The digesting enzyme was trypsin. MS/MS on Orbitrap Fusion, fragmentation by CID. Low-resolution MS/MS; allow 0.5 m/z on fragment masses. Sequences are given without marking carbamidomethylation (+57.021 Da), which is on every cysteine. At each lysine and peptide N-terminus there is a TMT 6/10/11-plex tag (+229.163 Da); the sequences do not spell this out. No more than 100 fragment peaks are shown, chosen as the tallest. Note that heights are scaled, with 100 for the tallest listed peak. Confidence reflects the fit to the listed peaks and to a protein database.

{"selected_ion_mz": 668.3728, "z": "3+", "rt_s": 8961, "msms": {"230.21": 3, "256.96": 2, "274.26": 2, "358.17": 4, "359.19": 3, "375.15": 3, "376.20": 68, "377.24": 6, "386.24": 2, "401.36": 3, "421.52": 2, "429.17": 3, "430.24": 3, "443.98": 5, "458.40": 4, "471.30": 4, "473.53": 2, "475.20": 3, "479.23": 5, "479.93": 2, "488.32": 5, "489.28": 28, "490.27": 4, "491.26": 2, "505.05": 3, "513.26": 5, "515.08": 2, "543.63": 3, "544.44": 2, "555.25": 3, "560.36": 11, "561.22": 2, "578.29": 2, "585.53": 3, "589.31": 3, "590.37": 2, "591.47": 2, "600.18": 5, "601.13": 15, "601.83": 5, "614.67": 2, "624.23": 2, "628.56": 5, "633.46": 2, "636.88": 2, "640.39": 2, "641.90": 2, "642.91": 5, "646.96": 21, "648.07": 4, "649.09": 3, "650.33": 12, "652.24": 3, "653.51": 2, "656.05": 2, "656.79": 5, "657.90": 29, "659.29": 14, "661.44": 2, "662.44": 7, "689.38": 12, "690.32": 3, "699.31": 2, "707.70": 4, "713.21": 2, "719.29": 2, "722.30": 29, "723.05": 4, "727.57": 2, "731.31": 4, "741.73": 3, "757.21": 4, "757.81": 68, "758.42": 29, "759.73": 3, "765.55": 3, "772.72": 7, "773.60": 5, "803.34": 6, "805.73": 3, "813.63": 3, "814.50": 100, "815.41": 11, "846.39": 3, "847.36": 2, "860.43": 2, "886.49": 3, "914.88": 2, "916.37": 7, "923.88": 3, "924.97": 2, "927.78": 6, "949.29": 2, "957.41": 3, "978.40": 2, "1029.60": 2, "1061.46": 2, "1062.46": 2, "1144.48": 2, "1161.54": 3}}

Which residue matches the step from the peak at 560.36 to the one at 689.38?
Spacing 129.02 -> glutamate (E), residue mass 129.04.

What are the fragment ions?
376.20 y1; 489.28 y2; 560.36 y3; 689.38 y4; 886.49 b6; 957.41 b7; 601.13 b9 2+; 657.90 b10 2+; 722.30 b11 2+; 757.81 b12 2+; 814.50 b13 2+; 377.24 y1 isotope; 490.27 y2 isotope; 561.22 y3 isotope; 690.32 y4 isotope

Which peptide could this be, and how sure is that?
* DTQAQLAEDIEALK	99%

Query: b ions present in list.
b6, b7, b9, b10, b11, b12 and b13.

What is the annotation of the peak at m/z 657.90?
Ion: b10 2+. m/z: 657.90. Corresponds to the first 10 residues (DTQAQLAEDI), charge 2+.

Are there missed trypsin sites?
Missed sites: 0.

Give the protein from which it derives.
Transmembrane and coiled-coil domain protein 3 (TMCC3, Q9ULS5), residues 299 to 312.